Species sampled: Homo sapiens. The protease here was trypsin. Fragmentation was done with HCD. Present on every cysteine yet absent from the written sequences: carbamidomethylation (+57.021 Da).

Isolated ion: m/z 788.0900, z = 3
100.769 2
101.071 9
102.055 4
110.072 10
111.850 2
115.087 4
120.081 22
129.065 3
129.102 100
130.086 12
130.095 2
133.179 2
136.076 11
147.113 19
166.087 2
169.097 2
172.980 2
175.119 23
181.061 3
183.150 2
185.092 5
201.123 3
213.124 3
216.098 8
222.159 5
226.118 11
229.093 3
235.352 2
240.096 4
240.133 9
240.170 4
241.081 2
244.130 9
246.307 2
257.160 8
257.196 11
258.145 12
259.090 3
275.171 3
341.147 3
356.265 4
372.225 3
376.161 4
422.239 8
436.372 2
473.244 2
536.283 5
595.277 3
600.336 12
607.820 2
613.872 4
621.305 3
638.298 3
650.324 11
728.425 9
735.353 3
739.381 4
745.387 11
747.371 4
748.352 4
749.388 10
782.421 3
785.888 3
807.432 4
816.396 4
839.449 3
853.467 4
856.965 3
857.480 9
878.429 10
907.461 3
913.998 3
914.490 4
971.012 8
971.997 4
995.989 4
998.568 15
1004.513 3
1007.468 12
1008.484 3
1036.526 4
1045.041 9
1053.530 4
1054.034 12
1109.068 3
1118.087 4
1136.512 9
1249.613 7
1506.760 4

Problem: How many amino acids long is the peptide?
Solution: Length: 19 residues.

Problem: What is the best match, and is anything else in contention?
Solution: KKVEDKKKELEEEVNNFQK 0.99

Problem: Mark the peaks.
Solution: 147.113 (y1); 275.171 (y2); 422.239 (y3); 536.283 (y4); 650.324 (y5); 749.388 (y6); 878.429 (y7); 1007.468 (y8); 1136.512 (y9); 1249.613 (y10); 1506.760 (y12); 1053.530 (y17++); 745.387 (y18+++); 257.196 (b2); 129.102 (b2++); 356.265 (b3); 600.336 (b5); 728.425 (b6); 613.872 (b10++); 807.432 (b13++); 856.965 (b14++); 913.998 (b15++); 971.012 (b16++); 130.086 (y1-NH3); 257.160 (y2-H2O); 258.145 (y2-NH3); 1045.041 (y17-NH3++); 1109.068 (y18-NH3++); 240.170 (b2-NH3); 782.421 (parent-NH3+++); 229.093 (int NN); 241.081 (int EE-H2O); 244.130 (int DK); 259.090 (int EE); 372.225 (int DKK); 376.161 (int NNF); 101.071 (immonium Q); 102.055 (immonium E); 120.081 (immonium F)